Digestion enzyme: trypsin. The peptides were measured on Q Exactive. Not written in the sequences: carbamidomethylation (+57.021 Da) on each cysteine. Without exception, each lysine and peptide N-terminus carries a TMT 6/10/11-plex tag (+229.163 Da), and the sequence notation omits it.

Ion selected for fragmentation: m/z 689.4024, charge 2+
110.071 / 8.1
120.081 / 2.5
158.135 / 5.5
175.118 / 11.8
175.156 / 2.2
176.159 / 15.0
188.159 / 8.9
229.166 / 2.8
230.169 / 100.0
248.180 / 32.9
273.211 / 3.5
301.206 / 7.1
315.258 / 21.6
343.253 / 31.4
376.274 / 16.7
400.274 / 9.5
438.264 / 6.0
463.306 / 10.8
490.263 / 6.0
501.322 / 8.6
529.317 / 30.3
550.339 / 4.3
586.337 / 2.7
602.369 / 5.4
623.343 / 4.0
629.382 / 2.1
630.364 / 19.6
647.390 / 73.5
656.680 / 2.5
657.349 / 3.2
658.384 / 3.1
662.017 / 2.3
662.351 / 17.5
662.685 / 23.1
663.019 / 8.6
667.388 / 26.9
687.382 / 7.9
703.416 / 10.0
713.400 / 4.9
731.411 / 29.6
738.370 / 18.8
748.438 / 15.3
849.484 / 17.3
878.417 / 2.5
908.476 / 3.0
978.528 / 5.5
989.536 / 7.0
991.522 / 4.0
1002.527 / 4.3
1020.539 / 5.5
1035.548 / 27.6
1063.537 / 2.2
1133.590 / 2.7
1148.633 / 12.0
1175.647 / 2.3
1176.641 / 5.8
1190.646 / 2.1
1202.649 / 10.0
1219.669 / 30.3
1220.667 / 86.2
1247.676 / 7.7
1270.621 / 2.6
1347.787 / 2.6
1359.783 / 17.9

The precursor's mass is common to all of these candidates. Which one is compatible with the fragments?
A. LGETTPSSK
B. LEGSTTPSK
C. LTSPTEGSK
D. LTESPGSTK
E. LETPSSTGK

LGETTPSSK, option A.

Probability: 0.99
Fragment ions: whole tag = 230.17, a1+ = 315.26, b1+ = 343.25, y1+ = 376.27, b2+ = 400.27, y2+ = 463.31, a3+ = 501.32, b3+ = 529.32, y3+ = 550.34, a4+ = 602.37, y4-H2O+ = 629.38, b4+ = 630.36, y4+ = 647.39, a5+ = 703.42, b5-H2O+ = 713.40, b5+ = 731.41, y5+ = 748.44, y6+ = 849.48, y7+ = 978.53, b8+ = 1002.53, y8+ = 1035.55